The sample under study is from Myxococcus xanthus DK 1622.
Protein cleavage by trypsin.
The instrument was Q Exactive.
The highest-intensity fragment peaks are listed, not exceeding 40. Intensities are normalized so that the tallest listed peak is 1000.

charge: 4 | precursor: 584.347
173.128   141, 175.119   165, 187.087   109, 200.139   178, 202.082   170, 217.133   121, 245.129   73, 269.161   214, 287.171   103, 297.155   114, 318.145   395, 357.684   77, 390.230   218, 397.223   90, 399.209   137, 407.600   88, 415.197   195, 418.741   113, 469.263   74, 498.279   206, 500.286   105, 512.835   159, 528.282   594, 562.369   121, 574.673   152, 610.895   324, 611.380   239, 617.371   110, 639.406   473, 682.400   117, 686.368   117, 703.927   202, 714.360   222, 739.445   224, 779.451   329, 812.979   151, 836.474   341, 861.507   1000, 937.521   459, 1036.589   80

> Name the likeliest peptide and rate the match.
GGSLVAKPFAEGPVSRPIGLLIR (99%)

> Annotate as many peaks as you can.
y1 at 175.119; y9 2+ at 512.835; y10 2+ at 562.369; y11 2+ at 610.895; y11 3+ at 407.600; y12 2+ at 639.406; y13 2+ at 703.927; y14 2+ at 739.445; y15 2+ at 812.979; y16 2+ at 861.507; y16 3+ at 574.673; y17 3+ at 617.371; b3 at 202.082; b4-H2O at 297.155; int. AK at 200.139; int. PF-CO at 217.133; int. PF at 245.129

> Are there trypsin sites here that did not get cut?
None were missed.

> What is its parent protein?
Transcriptional regulator, LysR family (MXAN_1402, Q1DCG4), residues 251 to 273.

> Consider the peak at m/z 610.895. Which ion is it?
m/z 610.895 is labelled y11 2+, which refers to the last 11 residues (PVSRPIGLLIR), charge 2+.